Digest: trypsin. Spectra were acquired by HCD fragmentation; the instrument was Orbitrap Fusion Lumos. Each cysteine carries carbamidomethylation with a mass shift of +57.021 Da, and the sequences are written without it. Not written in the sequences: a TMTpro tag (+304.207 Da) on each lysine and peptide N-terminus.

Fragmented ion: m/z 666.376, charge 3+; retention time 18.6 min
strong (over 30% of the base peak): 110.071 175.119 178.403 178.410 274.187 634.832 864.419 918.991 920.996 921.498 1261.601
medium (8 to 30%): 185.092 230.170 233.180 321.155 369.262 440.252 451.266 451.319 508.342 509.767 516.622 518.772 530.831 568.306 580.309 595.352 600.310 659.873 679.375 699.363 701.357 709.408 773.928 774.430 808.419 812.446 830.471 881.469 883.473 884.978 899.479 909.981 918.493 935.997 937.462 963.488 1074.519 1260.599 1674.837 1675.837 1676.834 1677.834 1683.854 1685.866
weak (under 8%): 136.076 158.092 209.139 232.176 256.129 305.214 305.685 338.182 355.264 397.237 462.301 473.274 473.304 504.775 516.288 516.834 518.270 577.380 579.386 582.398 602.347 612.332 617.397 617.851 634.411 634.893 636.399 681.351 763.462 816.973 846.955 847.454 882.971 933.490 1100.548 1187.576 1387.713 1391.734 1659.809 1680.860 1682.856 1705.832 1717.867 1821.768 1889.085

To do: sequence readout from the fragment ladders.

Neutral precursor mass: 1996.106 Da, from m/z 666.376 at charge 3+.

The y series goes from the C-terminus, and its starting value is water plus a proton (19.018):
y1 175.119: +156.101 = R
y2 338.182: +163.063 = Y
y3 451.266: +113.084 = L/I
y4 580.309: +129.043 = E
y5 679.375: +99.066 = V
y6 808.419: +129.044 = E
y7 937.462: +129.043 = E
y8 1074.519: +137.057 = H
y9 1260.599: +186.080 = W
From the final y ion to the whole peptide (MH+): 736.51 = K(+304.21) with the terminal +304.21

So the match is KWHEEVEIYR, and its mass works out to 1996.103 Da. The steps do not tell L from I, so the letters chosen there are not shown by the ladders.

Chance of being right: 0.99
Identified fragments: 175.119 -> y_1 | 338.182 -> y_2 | 451.266 -> y_3 | 580.309 -> y_4 | 679.375 -> y_5 | 808.419 -> y_6 | 937.462 -> y_7 | 1074.519 -> y_8 | 1260.599 -> y_9 | 369.262 -> b_1^2+ | 462.301 -> b_2^2+ | 530.831 -> b_3^2+ | 595.352 -> b_4^2+ | 659.873 -> b_5^2+ | 709.408 -> b_6^2+ | 773.928 -> b_7^2+ | 830.471 -> b_8^2+ | 158.092 -> y_1-NH3 | 321.155 -> y_2-NH3 | 110.071 -> immonium H | 136.076 -> immonium Y | 305.214 -> intact tag | 774.430 -> b_7^2+ iso1 | 1261.601 -> y_9 iso1
Probable second peptide in the scan: GSYSLSHVYTPNDVR/3 at m/z 667.01, with 274.187 -> y_2 | 600.310 -> y_5 | 612.332 -> b_3 | 699.363 -> b_4 | 701.357 -> y_6 | 812.446 -> b_5 | 864.419 -> y_7 | 899.479 -> b_6 | 963.488 -> y_8 | 1100.548 -> y_9 | 1187.576 -> y_10